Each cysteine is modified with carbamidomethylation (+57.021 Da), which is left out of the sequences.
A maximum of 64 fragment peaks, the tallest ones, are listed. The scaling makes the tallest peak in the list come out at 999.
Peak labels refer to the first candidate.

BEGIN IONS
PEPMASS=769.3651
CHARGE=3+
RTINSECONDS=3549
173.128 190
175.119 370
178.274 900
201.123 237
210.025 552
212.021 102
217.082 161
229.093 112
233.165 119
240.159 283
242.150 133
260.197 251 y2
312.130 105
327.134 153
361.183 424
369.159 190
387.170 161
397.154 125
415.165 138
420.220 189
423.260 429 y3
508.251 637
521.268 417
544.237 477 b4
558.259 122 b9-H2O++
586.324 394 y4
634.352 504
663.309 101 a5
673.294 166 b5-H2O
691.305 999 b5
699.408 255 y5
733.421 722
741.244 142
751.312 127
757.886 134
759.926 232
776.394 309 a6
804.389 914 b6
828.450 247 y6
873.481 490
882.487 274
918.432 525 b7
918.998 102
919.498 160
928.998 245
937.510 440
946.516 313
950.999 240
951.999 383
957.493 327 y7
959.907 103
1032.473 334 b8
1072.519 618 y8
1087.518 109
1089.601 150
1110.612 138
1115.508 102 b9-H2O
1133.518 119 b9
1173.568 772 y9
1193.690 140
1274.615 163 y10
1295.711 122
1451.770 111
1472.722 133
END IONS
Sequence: EREEFINNTTDEELYYIK (near certain)
Chemical formula: C102H152N24O37; Calculated monoisotopic mass: 2305.0750 Da; Precursor error: -0.7 ppm; Backbone bonds with an ion: 13 of 17; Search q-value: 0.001; Protein match: DNA replication licensing factor MCM4 (MCM4, P30665); Position in protein: 211-228; Precursor neutral mass: 2305.073 Da; Order taken from the database: E1-E4, I17-K18

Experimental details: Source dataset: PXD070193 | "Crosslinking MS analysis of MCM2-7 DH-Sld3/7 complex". Sample source (organism): Saccharomyces cerevisiae. BS3-crosslinked complex, glycerol gradient purified, acetone precipitated, reduced, alkylated, LysC/trypsin digested, C18 StageTip desalted, Superdex 30 SEC fractionated; nanoLC-MS/MS on Orbitrap Fusion Lumos. Sample details: run type: fraction series; material: purified MCM2-7 double hexamer-Sld3/Sld7 protein complex; treatment: BS3 crosslinking; dose: 5 mM BS3; extract: tryptic peptides, size exclusion enriched crosslinked peptides; fraction: SEC fraction 9. Proteins were cut into peptides with trypsin. Data acquired on Orbitrap Fusion Lumos.